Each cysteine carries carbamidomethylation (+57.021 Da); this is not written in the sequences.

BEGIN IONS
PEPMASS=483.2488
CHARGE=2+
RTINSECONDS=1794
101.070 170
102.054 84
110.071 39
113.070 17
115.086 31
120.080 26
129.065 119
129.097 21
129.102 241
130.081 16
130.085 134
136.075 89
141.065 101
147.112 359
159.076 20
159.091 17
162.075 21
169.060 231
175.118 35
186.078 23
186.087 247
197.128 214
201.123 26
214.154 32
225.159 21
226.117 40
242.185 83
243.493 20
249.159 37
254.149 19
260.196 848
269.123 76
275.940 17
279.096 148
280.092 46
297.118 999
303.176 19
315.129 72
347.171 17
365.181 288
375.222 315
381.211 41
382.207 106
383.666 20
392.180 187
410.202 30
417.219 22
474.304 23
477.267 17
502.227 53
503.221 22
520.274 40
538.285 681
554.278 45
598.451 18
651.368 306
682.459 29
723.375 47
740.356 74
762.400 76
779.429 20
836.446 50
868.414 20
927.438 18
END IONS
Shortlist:
- EGQIYDLK (firm)
Mods: none
Elemental formula: C43H68N10O15
Precursor mass error: -3.6 ppm
Explained intensity: 75%
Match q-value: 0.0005
Protein: AsmA family protein (Fjoh_1716, A5FJ68)
Location: 258-265
Precursor neutral mass: 964.483 Da
Stretches of unproven order: none
Labelled peaks:
  101.070 imm(Q)
  102.054 a1
  129.102 y1-H2O
  130.085 y1-NH3
  136.075 imm(Y)
  147.112 y1
  159.076 a2
  169.060 b2-H2O
  186.087 internal GQ
  242.185 y2-H2O
  260.196 y2
  279.096 internal YD
  297.118 b3-H2O
  315.129 b3
  375.222 y3
  381.211 y6-H2O(2+)
  392.180 internal IYD
  410.202 b4-H2O
  520.274 y4-H2O
  538.285 y4
  651.368 y5
  762.400 y6-NH3
  779.429 y6
  836.446 y7

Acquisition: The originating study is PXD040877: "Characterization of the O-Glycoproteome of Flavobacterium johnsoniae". In terms of species, the sample is from Flavobacterium johnsoniae UW101. Sample conditions: strain: UW101; extract: SDS-PAGE gel bands, trypsin digest. Protein cleavage by trypsin. Instrument | Orbitrap Fusion Lumos.